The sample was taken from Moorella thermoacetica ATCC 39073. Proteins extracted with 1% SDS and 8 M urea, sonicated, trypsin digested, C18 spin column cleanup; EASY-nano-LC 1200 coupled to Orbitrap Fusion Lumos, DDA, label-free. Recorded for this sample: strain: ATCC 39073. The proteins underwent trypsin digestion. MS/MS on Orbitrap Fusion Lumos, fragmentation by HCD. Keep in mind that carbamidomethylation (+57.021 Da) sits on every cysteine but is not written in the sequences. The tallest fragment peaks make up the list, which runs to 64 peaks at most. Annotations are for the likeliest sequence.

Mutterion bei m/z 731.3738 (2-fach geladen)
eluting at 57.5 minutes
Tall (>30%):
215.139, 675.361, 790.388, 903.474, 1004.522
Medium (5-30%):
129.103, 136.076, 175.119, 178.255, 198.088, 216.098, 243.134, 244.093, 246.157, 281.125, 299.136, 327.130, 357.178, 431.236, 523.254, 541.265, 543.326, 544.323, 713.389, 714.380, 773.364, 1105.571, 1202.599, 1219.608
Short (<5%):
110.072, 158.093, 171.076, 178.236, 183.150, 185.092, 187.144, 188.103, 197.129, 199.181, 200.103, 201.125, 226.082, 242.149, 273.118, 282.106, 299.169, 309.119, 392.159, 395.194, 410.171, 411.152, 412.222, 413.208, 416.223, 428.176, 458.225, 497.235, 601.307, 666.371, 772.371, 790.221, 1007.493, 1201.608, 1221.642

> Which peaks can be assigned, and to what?
158.093 y1-NH3
175.119 y1
188.103 int NT-CO
198.088 int NT-H2O
200.103 int QA
215.139 a2
216.098 int NT
226.082 int EN-H2O
243.134 b2
244.093 int EN
246.157 y2
357.178 b3
431.236 y4
458.225 b4
541.265 b5-H2O
544.323 y5
601.307 y11-H2O²⁺
675.361 y6
773.364 y7-NH3
790.388 y7
903.474 y8
1004.522 y9
1105.571 y10
1201.608 y11-H2O
1219.608 y11

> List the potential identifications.
1) LENTTLDMLGQAR (0.99)